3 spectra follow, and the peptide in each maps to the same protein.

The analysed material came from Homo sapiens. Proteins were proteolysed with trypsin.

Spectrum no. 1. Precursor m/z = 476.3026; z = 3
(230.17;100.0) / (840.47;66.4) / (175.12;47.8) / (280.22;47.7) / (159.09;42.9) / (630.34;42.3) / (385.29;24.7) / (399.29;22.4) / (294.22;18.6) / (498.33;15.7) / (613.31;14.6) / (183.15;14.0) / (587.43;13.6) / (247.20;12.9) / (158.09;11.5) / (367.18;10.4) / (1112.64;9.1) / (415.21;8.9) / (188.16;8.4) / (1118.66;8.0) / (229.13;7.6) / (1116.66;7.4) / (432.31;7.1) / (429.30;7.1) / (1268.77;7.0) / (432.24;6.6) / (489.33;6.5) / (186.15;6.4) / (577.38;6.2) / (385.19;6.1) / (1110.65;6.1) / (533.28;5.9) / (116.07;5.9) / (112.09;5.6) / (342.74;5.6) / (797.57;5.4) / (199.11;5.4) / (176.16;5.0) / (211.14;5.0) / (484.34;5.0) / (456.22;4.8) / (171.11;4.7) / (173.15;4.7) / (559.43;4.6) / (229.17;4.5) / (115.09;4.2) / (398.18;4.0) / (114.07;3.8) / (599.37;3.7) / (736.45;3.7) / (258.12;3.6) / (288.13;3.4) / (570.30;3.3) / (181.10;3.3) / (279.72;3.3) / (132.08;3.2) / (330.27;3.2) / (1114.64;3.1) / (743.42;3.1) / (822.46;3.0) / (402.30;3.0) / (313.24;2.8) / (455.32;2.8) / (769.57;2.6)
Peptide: [TMT6plex]-K[TMT6plex]PIPTWAR - 0.99
Peak labels: y1 +R (175.12), y3 +WA (432.24), y4 +T (533.28), y5 +P (630.34), y6 +I (743.42), y7 +P (840.47), b1 +[TMT6plex]-K[TMT6plex] (587.43), b1++ (294.22), b2++ +P (342.74), b3 +I (797.57), b3++ (399.29), b5++ +PT (498.33), y1-NH3 (158.09), y2-NH3 (229.13), y3-NH3 (415.21), y5-NH3 (613.31), y7-H2O (822.46), b5-H2O++ (489.33), a1 (559.43), a3 (769.57), internal-PT-CO (171.11), internal-PT-H2O (181.10), internal-PI-CO (183.15), internal-PT (199.11), internal-PI (211.14), internal-WA (258.12), internal-TW (288.13), internal-PTW-H2O (367.18), internal-PTW (385.19), internal-PTWA (456.22), imm R-NH3 (112.09), imm W (159.09), tag ion (230.17)

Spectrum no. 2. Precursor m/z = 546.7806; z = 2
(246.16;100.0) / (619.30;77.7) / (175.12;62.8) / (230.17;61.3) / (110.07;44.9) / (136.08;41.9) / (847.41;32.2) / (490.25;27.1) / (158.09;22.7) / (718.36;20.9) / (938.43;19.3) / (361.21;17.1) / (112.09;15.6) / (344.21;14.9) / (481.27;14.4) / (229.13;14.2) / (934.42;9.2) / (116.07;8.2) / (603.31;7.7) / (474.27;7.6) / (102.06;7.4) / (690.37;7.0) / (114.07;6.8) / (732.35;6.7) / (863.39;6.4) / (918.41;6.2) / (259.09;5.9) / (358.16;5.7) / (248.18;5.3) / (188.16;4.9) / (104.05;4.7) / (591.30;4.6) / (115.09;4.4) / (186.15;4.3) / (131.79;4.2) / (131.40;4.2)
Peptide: [TMT6plex]-MEEVEAR - 0.99
Peak labels: y1 +R (175.12), y2 +A (246.16), y4 +VE (474.27), y5 +E (603.31), y6 +E (732.35), b1 +[TMT6plex]-M (361.21), b2 +E (490.25), b3 +E (619.30), b4 +V (718.36), b5 +E (847.41), y1-NH3 (158.09), y2-NH3 (229.13), a3 (591.30), a4 (690.37), internal-EE (259.09), imm E (102.06), imm M (104.05), imm R-NH3 (112.09), tag ion (230.17)

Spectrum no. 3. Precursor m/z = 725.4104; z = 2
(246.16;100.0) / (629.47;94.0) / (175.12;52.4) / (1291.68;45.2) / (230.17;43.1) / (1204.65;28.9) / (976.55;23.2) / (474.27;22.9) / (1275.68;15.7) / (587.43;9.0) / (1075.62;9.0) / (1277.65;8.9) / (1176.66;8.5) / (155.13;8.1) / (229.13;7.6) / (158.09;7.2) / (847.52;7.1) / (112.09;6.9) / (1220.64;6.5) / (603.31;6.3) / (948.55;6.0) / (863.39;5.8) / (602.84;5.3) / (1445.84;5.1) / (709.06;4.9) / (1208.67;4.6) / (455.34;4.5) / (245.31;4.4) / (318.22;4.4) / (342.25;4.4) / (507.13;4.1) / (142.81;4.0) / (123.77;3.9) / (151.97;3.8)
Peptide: [TMT6plex]-K[TMT6plex]MEEVEAR - 0.99
Peak labels: y1 +R (175.12), y2 +A (246.16), y4 +VE (474.27), y5 +E (603.31), y7 +ME (863.39), b1 +[TMT6plex]-K[TMT6plex] (587.43), b3 +ME (847.52), b4 +E (976.55), b5 +V (1075.62), b6++ +E (602.84), y1-NH3 (158.09), y2-NH3 (229.13), imm R-NH3 (112.09), tag ion (230.17)

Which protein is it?
Inner centromere protein (INCENP, Q9NQS7).

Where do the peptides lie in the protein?
KMEEVEAR (631-638), MEEVEAR (632-638), KPIPTWAR (840-847).

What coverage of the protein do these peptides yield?
A total of 16 of 918 residues (2%).